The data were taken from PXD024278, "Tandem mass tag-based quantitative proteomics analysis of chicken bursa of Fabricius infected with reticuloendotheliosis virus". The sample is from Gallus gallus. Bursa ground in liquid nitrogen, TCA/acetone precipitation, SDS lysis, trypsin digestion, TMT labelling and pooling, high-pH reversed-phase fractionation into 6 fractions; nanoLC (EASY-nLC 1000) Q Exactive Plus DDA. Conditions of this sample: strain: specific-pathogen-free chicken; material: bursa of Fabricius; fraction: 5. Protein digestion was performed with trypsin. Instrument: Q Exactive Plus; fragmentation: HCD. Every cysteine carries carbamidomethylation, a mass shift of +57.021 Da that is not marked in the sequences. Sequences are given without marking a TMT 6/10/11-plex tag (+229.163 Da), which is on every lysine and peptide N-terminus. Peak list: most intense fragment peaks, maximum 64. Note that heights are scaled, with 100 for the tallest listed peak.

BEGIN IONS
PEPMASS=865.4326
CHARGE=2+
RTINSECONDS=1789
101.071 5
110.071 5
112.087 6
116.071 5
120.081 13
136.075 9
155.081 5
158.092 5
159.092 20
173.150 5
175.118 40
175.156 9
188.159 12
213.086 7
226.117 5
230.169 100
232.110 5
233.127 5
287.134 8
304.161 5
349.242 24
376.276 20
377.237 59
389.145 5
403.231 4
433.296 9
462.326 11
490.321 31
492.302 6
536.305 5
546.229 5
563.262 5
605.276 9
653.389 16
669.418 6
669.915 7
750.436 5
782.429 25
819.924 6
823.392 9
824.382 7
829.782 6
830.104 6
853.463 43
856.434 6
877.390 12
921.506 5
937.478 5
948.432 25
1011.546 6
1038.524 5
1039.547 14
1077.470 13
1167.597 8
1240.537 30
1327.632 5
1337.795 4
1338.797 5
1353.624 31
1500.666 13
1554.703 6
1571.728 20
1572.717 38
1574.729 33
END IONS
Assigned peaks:
y(1)	175.118
y(2)	304.161
y(3)	403.231
y(4)	563.262
y(6)	877.390
y(7)	948.432
y(8)	1077.470
y(9)	1240.537
y(10)	1353.624
b(1)	377.237
b(2)	490.321
b(3)	653.389
b(4)	782.429
b(5)	853.463
b(6)	1039.547
b(7)	1167.597
b(8)	1327.632
y(1)-NH3	158.092
y(2)-NH3	287.134
y(4)-NH3	546.229
a(1)	349.242
a(2)	462.326
a(6)	1011.546
precursor-H2O^2	856.434
internal-CVE	389.145
Q immonium	101.071
R-NH3 immonium	112.087
F immonium	120.081
Y immonium	136.075
W immonium	159.092
intact tag	230.169
First choice: FIYEAWQCVER [99%]
PTMs: only the fixed ones
Error: +0.6 ppm
Explained intensity: 66%
Cleavages seen: 10 of 10
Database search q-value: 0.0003
Protein match: Mapk-regulated corepressor-interacting protein 1 (MCRIP1, Q5ZIU1)
Taxon: Gallus gallus
Precursor neutral mass: 1728.851 Da